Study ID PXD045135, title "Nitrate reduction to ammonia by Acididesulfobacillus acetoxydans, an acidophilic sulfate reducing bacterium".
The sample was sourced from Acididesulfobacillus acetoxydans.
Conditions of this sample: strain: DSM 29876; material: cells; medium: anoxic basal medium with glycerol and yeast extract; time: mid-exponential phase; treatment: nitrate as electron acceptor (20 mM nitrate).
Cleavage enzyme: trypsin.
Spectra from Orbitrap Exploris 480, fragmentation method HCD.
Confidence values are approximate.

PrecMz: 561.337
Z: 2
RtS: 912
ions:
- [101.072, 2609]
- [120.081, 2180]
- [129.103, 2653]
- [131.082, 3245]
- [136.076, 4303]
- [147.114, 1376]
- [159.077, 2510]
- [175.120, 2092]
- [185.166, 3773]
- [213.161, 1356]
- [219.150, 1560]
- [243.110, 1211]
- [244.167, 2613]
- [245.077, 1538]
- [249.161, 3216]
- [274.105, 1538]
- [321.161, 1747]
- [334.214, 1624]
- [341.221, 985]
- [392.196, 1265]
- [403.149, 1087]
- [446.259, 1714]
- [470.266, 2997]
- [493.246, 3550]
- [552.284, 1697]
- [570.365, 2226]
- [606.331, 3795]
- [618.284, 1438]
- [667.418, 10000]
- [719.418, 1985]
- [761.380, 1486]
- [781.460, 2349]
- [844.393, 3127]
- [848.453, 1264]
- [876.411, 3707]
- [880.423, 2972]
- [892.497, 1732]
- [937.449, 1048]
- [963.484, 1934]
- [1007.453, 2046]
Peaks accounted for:
* 101.072 = imm Q
* 129.103 = y(1)-H2O
* 147.114 = y(1)
* 185.166 = a(2)
* 213.161 = b(2)
* 334.214 = y(6)(2+)
* 341.221 = b(3)
* 570.365 = y(5)
* 667.418 = y(6)
* 781.460 = y(7)
* 892.497 = y(8)-NH3
Candidates, best first: {"LVQNPPVNLK": "good, 90%"}
Calculated mass: 1120.6604 Da
Share of listed intensity explained: 32%
Bond coverage: 5 of 9
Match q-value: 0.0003
From protein: Arginine utilization regulatory protein RocR (DEACI_2444, A0A8S0Y381)
Residues: 402-411
Protein's organism: Acididesulfobacillus acetoxydans
Precursor neutral mass: 1120.659 Da
Stretches of unproven order: L1-V2, P6-L9